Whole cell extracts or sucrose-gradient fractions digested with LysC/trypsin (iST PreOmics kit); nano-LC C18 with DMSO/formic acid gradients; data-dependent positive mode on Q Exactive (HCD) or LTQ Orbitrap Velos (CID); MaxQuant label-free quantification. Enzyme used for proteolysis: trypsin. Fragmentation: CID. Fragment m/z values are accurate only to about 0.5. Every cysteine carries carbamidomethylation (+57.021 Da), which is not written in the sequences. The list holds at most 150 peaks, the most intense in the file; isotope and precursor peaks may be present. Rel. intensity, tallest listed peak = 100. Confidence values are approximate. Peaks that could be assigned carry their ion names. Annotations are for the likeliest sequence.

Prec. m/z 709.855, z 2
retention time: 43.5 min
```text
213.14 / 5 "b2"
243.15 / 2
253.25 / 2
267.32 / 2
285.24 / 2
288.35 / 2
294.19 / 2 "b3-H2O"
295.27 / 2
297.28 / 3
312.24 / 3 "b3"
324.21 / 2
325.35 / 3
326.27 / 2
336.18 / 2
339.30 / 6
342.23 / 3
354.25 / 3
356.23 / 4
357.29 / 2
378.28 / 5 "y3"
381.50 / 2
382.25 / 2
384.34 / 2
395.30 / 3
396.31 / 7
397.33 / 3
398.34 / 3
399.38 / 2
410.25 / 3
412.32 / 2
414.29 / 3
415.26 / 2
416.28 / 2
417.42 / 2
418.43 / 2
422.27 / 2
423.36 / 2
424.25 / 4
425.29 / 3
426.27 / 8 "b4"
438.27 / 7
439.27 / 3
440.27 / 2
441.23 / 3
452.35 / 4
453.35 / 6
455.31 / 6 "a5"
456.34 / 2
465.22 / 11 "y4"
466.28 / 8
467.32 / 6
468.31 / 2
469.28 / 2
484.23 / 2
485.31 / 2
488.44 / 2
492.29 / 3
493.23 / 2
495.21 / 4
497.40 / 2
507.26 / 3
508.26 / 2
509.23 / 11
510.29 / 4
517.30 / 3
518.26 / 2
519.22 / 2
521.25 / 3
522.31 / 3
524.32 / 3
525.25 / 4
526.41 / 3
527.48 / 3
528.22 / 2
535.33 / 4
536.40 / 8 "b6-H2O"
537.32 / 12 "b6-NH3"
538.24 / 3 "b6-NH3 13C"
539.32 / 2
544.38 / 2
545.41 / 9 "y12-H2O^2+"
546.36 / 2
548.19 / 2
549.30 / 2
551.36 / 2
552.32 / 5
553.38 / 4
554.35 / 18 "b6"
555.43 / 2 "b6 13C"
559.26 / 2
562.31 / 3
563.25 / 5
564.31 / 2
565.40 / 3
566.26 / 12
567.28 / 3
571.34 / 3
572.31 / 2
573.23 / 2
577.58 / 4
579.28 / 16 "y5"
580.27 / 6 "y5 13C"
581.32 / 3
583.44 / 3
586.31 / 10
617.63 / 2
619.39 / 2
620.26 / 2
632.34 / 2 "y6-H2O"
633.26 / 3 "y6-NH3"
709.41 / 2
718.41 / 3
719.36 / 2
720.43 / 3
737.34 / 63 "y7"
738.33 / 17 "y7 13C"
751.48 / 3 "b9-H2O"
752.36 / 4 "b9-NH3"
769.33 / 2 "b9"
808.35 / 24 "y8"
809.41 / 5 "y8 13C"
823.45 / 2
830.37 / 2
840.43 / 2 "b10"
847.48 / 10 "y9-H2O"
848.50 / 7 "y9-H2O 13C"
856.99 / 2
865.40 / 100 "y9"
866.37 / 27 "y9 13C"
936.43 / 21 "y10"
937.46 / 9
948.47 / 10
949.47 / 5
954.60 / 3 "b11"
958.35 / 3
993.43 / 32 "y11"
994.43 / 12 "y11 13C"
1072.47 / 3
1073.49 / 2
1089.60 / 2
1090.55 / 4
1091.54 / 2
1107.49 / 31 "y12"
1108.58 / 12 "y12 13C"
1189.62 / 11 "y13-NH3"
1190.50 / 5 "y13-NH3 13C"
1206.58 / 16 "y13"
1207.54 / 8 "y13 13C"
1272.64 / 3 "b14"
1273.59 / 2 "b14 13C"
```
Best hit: IVVNGAGASANSCAK
P(correct): 0.99
Alternatives: n/a
Modifications: only the fixed ones
Molecular formula: C57H99N19O21S
Explained intensity: 61%
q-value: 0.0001
Neutral mass: 1417.695 Da